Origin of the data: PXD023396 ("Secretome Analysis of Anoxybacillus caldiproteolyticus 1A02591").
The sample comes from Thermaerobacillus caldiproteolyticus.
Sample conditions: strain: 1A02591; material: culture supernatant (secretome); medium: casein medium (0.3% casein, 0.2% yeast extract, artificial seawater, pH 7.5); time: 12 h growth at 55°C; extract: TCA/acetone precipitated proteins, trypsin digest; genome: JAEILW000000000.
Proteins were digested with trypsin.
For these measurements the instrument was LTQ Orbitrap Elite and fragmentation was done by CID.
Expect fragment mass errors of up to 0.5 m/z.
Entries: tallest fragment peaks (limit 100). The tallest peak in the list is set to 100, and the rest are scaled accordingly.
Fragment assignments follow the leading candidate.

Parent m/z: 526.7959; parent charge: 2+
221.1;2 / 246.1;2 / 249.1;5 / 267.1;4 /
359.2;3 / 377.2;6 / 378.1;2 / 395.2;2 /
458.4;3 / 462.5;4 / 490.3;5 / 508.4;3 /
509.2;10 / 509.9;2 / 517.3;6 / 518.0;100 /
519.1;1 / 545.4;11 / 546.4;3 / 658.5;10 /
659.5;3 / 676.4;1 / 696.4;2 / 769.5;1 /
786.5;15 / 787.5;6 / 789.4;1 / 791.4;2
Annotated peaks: 246.1 [y2] | 359.2 [y3] | 458.4 [y4] | 545.4 [y5] | 658.5 [y6] | 786.5 [y7] | 462.5 [y8²⁺] | 267.1 [b2] | 395.2 [b3] | 508.4 [b4] | 249.1 [b2-H2O] | 377.2 [b3-H2O] | 490.3 [b4-H2O] | 676.4 [b6-H2O] | 789.4 [b7-H2O] | 518.0 [precursor-H2O²⁺] | 546.4 [y5 M+1] | 659.5 [y6 M+1] | 787.5 [y7 M+1]
Candidate sequences:
1) EHQISVIAR [very strong]
Mods: none
Monoisotopic mass: 1051.5774 Da
Explained intensity: 87%
Taxon: Thermaerobacillus caldiproteolyticus
Precursor neutral mass: 1051.577 Da